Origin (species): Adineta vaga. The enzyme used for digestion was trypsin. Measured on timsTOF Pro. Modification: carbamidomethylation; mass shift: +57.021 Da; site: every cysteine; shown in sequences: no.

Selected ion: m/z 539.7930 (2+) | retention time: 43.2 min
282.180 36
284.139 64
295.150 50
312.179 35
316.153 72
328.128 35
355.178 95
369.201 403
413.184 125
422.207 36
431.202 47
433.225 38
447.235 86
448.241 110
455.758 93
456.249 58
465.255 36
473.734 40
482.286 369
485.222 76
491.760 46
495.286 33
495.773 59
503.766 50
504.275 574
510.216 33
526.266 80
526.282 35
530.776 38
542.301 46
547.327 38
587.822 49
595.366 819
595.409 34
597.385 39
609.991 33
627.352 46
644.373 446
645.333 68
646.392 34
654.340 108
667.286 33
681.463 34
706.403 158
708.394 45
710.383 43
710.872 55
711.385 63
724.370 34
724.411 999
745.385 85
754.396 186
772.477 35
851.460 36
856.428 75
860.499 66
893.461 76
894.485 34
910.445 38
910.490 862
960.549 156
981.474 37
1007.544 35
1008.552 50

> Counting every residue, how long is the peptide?
9 residues in total.

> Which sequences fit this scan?
#1 APWELLGHR: 99%

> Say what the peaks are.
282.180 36 unassigned
284.139 64 int PW
295.150 50 y2-NH3
312.179 35 y2
316.153 72 unassigned
328.128 35 unassigned
355.178 95 b3
369.201 403 y3
413.184 125 int PWE
422.207 36 unassigned
431.202 47 unassigned
433.225 38 unassigned
447.235 86 y7-NH3 2+
448.241 110 unassigned
455.758 93 unassigned
456.249 58 unassigned
465.255 36 y4-NH3
473.734 40 unassigned
482.286 369 y4
485.222 76 unassigned
491.760 46 unassigned
495.286 33 unassigned
495.773 59 unassigned
503.766 50 unassigned
504.275 574 y8 2+
510.216 33 unassigned
526.266 80 int PWEL
526.282 35 unassigned
530.776 38 unassigned
542.301 46 int WELL
547.327 38 unassigned
587.822 49 unassigned
595.366 819 y5
595.409 34 unassigned
597.385 39 unassigned
609.991 33 unassigned
627.352 46 unassigned
644.373 446 unassigned
645.333 68 unassigned
646.392 34 unassigned
654.340 108 unassigned
667.286 33 unassigned
681.463 34 unassigned
706.403 158 y6-H2O
708.394 45 unassigned
710.383 43 b6
710.872 55 unassigned
711.385 63 unassigned
724.370 34 unassigned
724.411 999 y6
745.385 85 unassigned
754.396 186 unassigned
772.477 35 unassigned
851.460 36 unassigned
856.428 75 unassigned
860.499 66 unassigned
893.461 76 y7-NH3
894.485 34 unassigned
910.445 38 unassigned
910.490 862 y7
960.549 156 unassigned
981.474 37 unassigned
1007.544 35 y8
1008.552 50 unassigned